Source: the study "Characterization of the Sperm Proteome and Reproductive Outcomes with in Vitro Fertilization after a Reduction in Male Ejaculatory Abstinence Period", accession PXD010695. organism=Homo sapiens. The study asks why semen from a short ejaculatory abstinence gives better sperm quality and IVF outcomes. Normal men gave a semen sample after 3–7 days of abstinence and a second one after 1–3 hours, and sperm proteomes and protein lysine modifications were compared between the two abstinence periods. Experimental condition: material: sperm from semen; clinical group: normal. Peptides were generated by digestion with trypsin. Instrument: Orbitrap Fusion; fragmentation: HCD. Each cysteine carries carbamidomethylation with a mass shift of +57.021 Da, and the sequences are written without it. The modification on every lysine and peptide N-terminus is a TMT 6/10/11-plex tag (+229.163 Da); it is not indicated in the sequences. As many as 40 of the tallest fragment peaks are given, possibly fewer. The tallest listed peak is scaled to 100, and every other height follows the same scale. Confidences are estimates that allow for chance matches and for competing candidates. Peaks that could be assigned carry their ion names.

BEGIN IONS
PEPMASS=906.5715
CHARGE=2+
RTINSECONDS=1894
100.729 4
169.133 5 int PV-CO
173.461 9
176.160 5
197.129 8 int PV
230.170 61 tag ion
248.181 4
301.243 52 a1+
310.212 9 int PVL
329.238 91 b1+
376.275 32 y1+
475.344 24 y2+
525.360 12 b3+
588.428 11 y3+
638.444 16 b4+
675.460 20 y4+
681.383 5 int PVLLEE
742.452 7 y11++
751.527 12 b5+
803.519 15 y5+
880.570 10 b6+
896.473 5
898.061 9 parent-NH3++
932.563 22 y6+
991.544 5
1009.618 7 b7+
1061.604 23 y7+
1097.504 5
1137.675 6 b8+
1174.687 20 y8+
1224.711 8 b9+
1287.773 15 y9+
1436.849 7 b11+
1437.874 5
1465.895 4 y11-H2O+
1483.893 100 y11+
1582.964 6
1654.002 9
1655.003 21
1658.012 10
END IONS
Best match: VPVLLEEQSIVK
Match probability: 99%
PTMs: only the fixed ones | Molecular formula: C78[13C]8H148N16[15N]2O23 | Calculated mass: 1811.1174 Da | Mass error: +6.1 ppm | Intensity explained: 88% | Bonds covered: 10 of 11 | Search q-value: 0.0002 | Organism: Homo sapiens | Neutral mass: 1811.128 Da